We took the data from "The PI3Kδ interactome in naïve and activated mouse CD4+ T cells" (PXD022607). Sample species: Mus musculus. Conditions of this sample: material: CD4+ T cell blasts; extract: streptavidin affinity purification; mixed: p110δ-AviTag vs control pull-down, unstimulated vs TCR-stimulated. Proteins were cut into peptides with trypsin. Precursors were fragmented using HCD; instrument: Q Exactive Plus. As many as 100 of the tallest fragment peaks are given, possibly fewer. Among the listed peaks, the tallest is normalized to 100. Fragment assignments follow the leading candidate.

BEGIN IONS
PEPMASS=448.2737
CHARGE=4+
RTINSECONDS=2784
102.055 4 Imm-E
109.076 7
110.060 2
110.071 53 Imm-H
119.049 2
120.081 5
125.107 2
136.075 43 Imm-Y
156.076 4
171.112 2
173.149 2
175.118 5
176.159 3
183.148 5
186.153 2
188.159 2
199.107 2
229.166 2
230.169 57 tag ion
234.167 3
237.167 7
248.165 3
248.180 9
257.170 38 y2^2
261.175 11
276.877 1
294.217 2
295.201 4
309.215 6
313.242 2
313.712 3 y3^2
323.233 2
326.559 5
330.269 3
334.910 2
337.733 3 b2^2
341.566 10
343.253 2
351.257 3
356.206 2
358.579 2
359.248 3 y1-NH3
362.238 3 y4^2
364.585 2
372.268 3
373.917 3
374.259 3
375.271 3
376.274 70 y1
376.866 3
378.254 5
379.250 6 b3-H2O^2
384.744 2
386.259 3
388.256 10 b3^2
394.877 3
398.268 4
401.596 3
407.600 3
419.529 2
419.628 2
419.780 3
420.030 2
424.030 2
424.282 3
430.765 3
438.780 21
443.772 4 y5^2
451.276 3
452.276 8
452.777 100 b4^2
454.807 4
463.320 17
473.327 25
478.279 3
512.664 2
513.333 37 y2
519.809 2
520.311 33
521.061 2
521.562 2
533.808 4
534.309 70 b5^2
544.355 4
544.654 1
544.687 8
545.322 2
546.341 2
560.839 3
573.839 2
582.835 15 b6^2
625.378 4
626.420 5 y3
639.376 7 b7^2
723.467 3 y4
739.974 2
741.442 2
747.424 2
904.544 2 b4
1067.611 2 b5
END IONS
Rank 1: [TMT6plex]-SK[TMT6plex]TEYPLHK[TMT6plex]
Chance of being right: 99%
Calculated monoisotopic mass: 1789.0707 Da
Precursor error: -2.8 ppm
Explained intensity: 61%
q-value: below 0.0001
Order not shown by the fragments: S1-K2